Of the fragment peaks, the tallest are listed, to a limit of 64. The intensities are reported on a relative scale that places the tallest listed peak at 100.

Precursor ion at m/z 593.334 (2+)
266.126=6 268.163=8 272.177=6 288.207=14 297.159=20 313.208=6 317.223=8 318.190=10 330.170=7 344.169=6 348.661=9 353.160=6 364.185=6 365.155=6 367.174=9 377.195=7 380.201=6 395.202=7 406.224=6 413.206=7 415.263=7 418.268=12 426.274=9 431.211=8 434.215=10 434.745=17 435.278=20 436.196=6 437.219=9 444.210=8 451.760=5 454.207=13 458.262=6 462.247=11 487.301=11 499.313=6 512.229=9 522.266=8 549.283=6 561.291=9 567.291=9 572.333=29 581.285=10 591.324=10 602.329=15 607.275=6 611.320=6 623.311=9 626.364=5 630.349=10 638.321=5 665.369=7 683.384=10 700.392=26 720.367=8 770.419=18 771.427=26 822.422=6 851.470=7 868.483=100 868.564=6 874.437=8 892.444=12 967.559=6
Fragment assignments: 868.483 y7, 572.333 y4, 771.427 y6, 700.392 y5, 297.159 internal PAQ, 435.278 y3, 434.745 y7^2, 288.207 y2, 434.215 internal PAQH, 581.285 internal PAQHF, 967.559 y8
Plausible peptides:
1) AFVPAQHFIR | 99%
PTMs: none
Elemental formula: C57H84N16O12
Share of listed intensity explained: 40%
Bonds covered: 7 of 9
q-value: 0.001
Neutral mass: 1184.653 Da
Order not fixed by the main ion series: A1-F2, I9-R10

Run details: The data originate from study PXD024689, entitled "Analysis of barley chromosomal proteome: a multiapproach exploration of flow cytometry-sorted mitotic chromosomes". Taxon: Hordeum vulgare. Conditions of this sample: strain: Morex. Protein cleavage by trypsin. Acquisition instrument: maXis.